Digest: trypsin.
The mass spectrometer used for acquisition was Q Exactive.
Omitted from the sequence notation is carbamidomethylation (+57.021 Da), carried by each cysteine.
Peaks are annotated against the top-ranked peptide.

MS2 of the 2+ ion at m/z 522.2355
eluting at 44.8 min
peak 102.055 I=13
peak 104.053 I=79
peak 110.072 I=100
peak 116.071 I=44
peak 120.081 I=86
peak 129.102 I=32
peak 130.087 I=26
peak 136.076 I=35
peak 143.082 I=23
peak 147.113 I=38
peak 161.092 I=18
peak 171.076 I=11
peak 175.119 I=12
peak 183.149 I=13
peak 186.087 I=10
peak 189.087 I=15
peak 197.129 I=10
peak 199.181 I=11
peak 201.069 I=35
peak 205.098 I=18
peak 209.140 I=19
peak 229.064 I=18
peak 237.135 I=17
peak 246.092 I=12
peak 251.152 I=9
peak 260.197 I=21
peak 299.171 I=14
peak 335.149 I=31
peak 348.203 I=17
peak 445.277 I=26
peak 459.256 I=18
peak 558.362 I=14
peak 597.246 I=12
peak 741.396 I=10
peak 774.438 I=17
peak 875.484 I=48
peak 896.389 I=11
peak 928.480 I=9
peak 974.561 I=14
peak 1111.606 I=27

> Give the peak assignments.
175.12: y1, 335.15: y2, 597.25: y4, 896.39: y7, 205.10: b2, 102.06: imm(E), 120.08: imm(F)

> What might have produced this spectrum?
FGEIFDCR
Estimated probability: 99%
Could also be: none
Likely also present: MNPIHVTSEIGQLK, 3+, precursor 522.95. Ions: 147.11: y1, 246.09: b2, 260.20: y2, 445.28: y4, 558.36: y5, 774.44: y7, 875.48: y8, 1111.61: y10